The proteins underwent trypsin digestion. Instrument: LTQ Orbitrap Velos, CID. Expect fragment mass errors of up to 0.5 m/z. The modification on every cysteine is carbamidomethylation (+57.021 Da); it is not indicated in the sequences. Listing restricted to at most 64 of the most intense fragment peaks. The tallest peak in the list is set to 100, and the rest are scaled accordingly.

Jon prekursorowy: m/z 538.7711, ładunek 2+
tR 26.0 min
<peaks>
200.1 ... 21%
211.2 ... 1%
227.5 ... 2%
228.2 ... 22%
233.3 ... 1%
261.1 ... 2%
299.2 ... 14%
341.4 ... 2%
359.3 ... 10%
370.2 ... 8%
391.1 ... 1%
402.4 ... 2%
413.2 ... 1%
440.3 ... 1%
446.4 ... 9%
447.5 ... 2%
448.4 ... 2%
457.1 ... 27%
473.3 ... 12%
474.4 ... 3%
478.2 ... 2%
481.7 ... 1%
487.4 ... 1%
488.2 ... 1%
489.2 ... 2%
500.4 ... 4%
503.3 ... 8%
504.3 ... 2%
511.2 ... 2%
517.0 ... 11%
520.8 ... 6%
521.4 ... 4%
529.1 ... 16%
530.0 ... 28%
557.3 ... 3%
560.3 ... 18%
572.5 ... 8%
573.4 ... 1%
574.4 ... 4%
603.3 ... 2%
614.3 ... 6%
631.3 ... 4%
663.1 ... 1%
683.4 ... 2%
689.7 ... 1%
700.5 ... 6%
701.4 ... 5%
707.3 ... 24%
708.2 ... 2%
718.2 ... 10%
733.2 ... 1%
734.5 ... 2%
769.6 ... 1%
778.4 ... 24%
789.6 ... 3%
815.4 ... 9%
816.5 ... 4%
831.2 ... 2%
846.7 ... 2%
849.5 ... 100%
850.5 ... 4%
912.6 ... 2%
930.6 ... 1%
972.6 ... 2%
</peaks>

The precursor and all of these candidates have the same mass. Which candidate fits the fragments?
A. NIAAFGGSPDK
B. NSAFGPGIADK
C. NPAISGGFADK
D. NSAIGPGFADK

(A)

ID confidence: secure
Peak identities: 200.1 is a2, 228.2 is b2, 299.2 is b3, 359.3 is y3, 370.2 is b4, 446.4 is y4, 447.5 is y4 M+1, 500.4 is b5-NH3, 503.3 is y5, 504.3 is y5 M+1, 530.0 is precursor-H2O++, 557.3 is b6-NH3, 560.3 is y6, 574.4 is b6, 603.3 is a7, 614.3 is b7-NH3, 631.3 is b7, 700.5 is b8-H2O, 707.3 is y7, 708.2 is y7 M+1, 718.2 is b8, 778.4 is y8, 815.4 is b9, 816.5 is b9 M+1, 849.5 is y9, 850.5 is y9 M+1, 912.6 is b10-H2O